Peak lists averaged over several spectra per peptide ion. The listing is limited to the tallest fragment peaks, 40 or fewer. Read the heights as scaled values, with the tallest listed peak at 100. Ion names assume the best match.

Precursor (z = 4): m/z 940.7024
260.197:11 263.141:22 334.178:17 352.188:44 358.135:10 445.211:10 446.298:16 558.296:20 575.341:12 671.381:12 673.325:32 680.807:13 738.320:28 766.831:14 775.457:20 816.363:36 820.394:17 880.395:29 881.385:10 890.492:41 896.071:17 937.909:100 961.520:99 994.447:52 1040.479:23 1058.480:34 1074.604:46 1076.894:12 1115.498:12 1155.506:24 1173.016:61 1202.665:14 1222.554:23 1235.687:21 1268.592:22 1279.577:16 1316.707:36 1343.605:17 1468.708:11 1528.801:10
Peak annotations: 260.197: y2; 446.298: y4; 575.341: y5; 775.457: y7; 890.492: y8; 961.520: y9; 1074.604: y10; 1202.665: y11; 1316.707: y12; 680.807: b11²⁺; 738.320: b12²⁺; 766.831: b13²⁺; 816.363: b14²⁺; 880.395: b15²⁺; 937.909: b16²⁺; 994.447: b17²⁺; 1058.480: b18²⁺; 1115.498: b19²⁺; 1173.016: b20²⁺; 1222.554: b21²⁺; 1279.577: b22²⁺; 1343.605: b23²⁺; 896.071: b23³⁺; 358.135: internal QND
Peptide: MFNRPNRN(+0.98)DVDDGVQDIQNDVNQLADSLESVLK 35%; else MFN(+0.98)RPNRNDVDDGVQDIQNDVNQLADSLESVLK 30%; else MFNRPN(+0.98)RNDVDDGVQDIQNDVNQLADSLESVLK 30%
These differ only in where the modification sits.

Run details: Organism: Escherichia coli. Fragmentation type: HCD.